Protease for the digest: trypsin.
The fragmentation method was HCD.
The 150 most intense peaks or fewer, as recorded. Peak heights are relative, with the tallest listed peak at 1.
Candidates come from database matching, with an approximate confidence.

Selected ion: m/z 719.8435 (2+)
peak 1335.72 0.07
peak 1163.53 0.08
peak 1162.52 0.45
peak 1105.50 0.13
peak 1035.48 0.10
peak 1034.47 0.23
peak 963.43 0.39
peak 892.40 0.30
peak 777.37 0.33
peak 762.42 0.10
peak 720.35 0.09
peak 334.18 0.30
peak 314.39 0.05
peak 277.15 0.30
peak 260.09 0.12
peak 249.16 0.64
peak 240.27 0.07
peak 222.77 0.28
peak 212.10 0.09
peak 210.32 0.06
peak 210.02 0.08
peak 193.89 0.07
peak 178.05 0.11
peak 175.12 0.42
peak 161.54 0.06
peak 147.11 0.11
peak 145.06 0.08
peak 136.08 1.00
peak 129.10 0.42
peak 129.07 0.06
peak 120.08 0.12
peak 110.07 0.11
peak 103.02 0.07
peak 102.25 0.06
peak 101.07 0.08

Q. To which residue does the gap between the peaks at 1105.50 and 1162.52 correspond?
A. They sit 57.02 apart, and that matches glycine (G) (residue mass 57.02).

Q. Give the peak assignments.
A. 136.08 is Imm-Y; 249.16 is a2; 1162.52 is y13; 175.12 is y1; 963.43 is y10; 777.37 is y8; 892.40 is y9; 277.15 is b2; 334.18 is b3; 1034.47 is y11; 1105.50 is y12; 1035.48 is y11 isotope; 101.07 is internal GA-CO; 129.07 is internal GA

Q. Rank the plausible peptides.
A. YLGAAADGC(cam)GGATVR [0.99]

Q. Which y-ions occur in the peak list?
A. y1, y8, y9, y10, y11, y12 and y13.

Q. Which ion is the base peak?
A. The ion observed at m/z 136.08 is Imm-Y. It represents the immonium ion of tyrosine.

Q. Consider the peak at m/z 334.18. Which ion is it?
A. m/z 334.18: b3, the first 3 residues (YLG), charge 1+.

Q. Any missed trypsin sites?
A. None.